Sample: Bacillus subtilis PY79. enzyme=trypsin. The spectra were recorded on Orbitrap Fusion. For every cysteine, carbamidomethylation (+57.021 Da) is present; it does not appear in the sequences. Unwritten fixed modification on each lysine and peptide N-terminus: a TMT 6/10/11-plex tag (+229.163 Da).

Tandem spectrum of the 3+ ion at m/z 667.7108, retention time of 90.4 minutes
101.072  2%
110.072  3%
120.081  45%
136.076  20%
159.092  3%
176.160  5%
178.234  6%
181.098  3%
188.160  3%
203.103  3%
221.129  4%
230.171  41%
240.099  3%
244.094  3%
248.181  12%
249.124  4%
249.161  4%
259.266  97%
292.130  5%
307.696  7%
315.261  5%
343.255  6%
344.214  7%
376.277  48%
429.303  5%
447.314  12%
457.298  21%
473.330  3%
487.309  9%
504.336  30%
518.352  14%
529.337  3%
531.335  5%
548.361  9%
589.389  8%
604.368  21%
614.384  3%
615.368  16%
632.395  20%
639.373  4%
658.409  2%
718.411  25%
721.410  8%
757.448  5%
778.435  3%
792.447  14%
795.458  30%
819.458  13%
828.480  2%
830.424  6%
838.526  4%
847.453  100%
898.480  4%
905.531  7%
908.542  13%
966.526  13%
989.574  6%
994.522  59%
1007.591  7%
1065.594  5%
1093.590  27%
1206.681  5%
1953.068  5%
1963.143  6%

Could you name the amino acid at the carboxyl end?
It is lysine (K).

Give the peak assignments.
y1 +K = 376.277, y2 +Q = 504.336, y3 +Q = 632.395, y4 +Y = 795.458, y5 +I = 908.542, b1 +N = 344.214, b2 +I = 457.298, b3 +F = 604.368, b4 +N = 718.411, b5 +E = 847.453, b6 +F = 994.522, b7 +V = 1093.590, b8 +I = 1206.681, y2-NH3 = 487.309, y3-H2O = 614.384, y3-NH3 = 615.368, y4-NH3 = 778.435, b5-NH3 = 830.424, a2 = 429.303, a5 = 819.458, a6 = 966.526, a7 = 1065.594, int NE = 244.094, int YQ = 292.130, imm(Q) = 101.072, imm(F) = 120.081, imm(Y) = 136.076, whole tag = 230.171

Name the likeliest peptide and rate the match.
NIFNEFVIYQQK, very strong